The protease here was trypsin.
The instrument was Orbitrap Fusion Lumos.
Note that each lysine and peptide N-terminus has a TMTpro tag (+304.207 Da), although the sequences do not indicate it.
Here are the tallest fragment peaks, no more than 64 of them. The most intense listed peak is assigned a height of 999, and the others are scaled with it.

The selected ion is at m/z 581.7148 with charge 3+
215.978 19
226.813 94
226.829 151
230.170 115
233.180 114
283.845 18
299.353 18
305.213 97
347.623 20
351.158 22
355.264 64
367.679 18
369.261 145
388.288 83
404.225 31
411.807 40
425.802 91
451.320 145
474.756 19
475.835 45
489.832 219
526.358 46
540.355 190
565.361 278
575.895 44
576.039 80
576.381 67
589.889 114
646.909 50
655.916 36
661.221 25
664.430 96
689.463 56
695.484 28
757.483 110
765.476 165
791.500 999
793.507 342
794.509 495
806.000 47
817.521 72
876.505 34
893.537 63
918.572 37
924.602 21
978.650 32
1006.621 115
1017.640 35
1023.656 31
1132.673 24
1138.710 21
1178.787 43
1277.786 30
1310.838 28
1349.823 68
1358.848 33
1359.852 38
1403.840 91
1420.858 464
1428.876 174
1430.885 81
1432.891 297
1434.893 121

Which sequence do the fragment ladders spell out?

The uncharged mass of the precursor at m/z 581.7148 (3+) is 1742.123 Da.

Beginning at water plus a proton (19.018), read the y ions from the C-terminus:
y1 451.320: +432.302 = K(+304.21)
y2 565.361: +114.041 = N
y3 664.430: +99.069 = V
y4 765.476: +101.046 = T
y5 893.537: +128.061 = Q
y6 1006.621: +113.084 = L/I
From the end of the y ladder to the whole peptide (MH+): 736.51 = K(+304.21) with the terminal +304.21

Spectrum assigned to KLQTVNK (calc. 1742.124 Da). The steps do not tell L from I, so the letters chosen there are not shown by the ladders.

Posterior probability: 0.99
Peaks accounted for:
| m/z | ion |
|---|---|
| 305.21 | whole tag |
| 369.26 | b1++ |
| 425.80 | b2++ |
| 451.32 | y1 |
| 489.83 | b3++ |
| 540.36 | b4++ |
| 565.36 | y2 |
| 576.04 | parent-NH3+++ |
| 589.89 | b5++ |
| 646.91 | b6++ |
| 664.43 | y3 |
| 765.48 | y4 |
| 876.51 | y5-NH3 |
| 893.54 | y5 |
| 978.65 | b3 |
| 1006.62 | y6 |